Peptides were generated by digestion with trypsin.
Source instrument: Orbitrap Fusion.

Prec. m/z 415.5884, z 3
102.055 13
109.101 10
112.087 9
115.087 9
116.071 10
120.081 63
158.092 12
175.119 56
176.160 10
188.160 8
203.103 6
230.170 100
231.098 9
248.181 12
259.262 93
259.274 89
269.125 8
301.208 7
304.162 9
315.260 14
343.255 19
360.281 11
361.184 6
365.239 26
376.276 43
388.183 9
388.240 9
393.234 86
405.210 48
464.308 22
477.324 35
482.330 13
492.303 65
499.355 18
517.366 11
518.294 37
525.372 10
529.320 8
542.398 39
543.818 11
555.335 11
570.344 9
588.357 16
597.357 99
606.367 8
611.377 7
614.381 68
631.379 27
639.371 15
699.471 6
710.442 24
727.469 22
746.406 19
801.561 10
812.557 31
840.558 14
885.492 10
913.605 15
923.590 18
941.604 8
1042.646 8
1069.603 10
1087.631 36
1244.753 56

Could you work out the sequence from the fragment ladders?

Given a precursor m/z of 415.5884 and a charge of 3+, the neutral mass equals 1243.743 Da.

y ions: C-terminus first, starting mass water plus a proton (19.018):
y1 175.119: +156.101 = R
y2 304.162: +129.043 = E
y3 405.210: +101.048 = T
y4 518.294: +113.084 = L/I
y5 631.379: +113.085 = L/I
y6 746.406: +115.027 = D
From the final y ion to the full peptide (MH+): 498.34 = a mass that would fit L/I + R, after taking off the terminal +229.16

Series: b; read from: N-terminus; start: a proton (1.007):
b1 343.255: +342.248 = L/I with the terminal +229.16
b2 499.355: +156.100 = R
b3 614.381: +115.026 = D
b4 727.469: +113.088 = L/I
b5 840.558: +113.089 = L/I
b6 941.604: +101.046 = T
Remainder from the last b ion to MH+ minus water: 285.14 = a mass that would fit E + R, or V + W

Matched peptide: (tmt)-LRDLLTER. Calculated mass: 1243.745 Da. Telling L from I takes more than these masses.

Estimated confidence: 99%
Peak assignments:
cleaved tag 230.170
b3-NH3+ 597.357
b3+ 614.381
y1+ 175.119
prec+ 1244.753
y3+ 405.210
y4+ 518.294
a5+ 812.557
y5+ 631.379
b4-NH3+ 710.442
b4+ 727.469
y6+ 746.406
b1+ 343.255
b6-H2O+ 923.590
b2+ 499.355
a6+ 913.605
a1+ 315.260
b5+ 840.558
b2-NH3+ 482.330
E immonium 102.055
y1-NH3+ 158.092
y2+ 304.162
y3-NH3+ 388.183
R-NH3 immonium 112.087
b6+ 941.604
a4+ 699.471